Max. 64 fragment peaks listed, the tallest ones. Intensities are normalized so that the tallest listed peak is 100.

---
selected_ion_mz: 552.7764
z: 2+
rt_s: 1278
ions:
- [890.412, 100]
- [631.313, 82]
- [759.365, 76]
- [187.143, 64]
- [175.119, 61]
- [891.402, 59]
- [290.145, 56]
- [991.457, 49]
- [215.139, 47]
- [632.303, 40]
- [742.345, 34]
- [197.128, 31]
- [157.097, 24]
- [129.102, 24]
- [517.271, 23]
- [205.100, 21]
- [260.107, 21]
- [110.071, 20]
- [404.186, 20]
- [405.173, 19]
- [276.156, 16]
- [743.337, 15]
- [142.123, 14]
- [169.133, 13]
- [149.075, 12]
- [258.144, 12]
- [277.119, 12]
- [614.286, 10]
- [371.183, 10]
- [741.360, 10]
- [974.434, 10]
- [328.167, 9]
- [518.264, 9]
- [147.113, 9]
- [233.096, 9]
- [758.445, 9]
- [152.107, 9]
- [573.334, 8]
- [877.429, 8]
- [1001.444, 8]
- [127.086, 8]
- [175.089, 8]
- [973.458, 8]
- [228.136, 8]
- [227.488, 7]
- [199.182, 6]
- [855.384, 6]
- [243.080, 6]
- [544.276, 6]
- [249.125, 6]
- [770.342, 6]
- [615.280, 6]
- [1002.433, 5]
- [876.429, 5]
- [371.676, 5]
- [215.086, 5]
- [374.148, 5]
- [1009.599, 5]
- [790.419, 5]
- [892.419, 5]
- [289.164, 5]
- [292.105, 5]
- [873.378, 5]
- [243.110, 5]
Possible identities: {"LTMQNLNDR": "possible", "ITMQNLNDR": "possible"}
Precursor neutral mass: 1103.538 Da
Assigned peaks (best match): 175.119 y1 | 187.143 a2 | 197.128 b2-H2O | 205.100 int(TM-CO) | 215.086 int(TM-H2O) | 215.139 b2 | 233.096 int(TM) | 243.110 int(QN) | 260.107 int(MQ) | 290.145 y2 | 328.167 b3-H2O | 371.183 y6-H2O++ | 371.676 y6-NH3++ | 374.148 int(MQN) | 404.186 y3 | 517.271 y4 | 614.286 y5-NH3 | 631.313 y5 | 741.360 y6-H2O | 742.345 y6-NH3 | 759.365 y6 | 873.378 y7-NH3 | 890.412 y7 | 973.458 y8-H2O | 974.434 y8-NH3 | 991.457 y8

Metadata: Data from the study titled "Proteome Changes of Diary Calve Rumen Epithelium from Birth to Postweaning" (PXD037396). The sample was taken from Bos taurus. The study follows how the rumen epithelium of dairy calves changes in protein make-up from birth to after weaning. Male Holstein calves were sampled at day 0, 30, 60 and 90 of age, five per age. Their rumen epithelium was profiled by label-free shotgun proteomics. Proteins were cut into peptides with trypsin. Acquisition details: instrument Q Exactive HF, fragmentation HCD.